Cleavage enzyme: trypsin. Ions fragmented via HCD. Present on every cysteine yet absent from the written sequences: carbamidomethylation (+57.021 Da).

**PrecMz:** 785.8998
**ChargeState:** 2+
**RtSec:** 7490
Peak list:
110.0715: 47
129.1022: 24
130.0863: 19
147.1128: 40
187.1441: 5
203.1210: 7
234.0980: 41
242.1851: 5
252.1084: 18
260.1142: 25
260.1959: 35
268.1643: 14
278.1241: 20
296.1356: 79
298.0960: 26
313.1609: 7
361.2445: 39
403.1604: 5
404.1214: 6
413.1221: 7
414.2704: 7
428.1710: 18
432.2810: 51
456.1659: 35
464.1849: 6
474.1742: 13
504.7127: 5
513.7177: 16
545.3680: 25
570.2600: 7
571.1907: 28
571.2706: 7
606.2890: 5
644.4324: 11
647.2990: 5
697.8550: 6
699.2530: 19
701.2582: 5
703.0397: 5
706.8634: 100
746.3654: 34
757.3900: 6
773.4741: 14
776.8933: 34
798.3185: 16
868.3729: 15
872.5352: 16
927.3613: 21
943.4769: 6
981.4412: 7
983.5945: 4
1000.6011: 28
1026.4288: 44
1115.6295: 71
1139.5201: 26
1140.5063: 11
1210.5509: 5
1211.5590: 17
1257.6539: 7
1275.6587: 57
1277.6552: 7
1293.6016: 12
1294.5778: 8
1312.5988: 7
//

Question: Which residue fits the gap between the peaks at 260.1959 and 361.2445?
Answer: It works out to 101.0486, which fits threonine (T) (residue mass 101.0477).

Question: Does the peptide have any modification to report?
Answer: Yes, specifically deamidation on N5.

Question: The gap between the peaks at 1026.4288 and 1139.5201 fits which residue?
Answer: The gap is 113.0913, which matches leucine or isoleucine (L/I), residue mass 113.0841.

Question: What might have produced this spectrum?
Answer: GTHCN(+0.98)QVEVIATLK (prob. 0.99)

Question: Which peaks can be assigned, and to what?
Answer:
- 147.1128: y1
- 260.1959: y2
- 361.2445: y3
- 432.2810: y4
- 545.3680: y5
- 644.4324: y6
- 773.4741: y7
- 1000.6011: y9
- 1115.6295: y10
- 1275.6587: y11
- 706.8634: y12++
- 757.3900: y13++
- 296.1356: b3
- 456.1659: b4
- 571.1907: b5
- 699.2530: b6
- 798.3185: b7
- 927.3613: b8
- 464.1849: b8++
- 1026.4288: b9
- 513.7177: b9++
- 1139.5201: b10
- 570.2600: b10++
- 1210.5509: b11
- 129.1022: y1-H2O
- 130.0863: y1-NH3
- 242.1851: y2-H2O
- 414.2704: y4-H2O
- 1257.6539: y11-H2O
- 697.8550: y12-H2O++
- 278.1241: b3-H2O
- 504.7127: b9-H2O++
- 1294.5778: b12-NH3
- 647.2990: b12-H2O++
- 428.1710: a4
- 776.8933: prec-H2O++
- 298.0960: int. HC
- 404.1214: int. CN(+0.98)Q
- 413.1221: int. HCN(+0.98)
- 110.0715: imm. H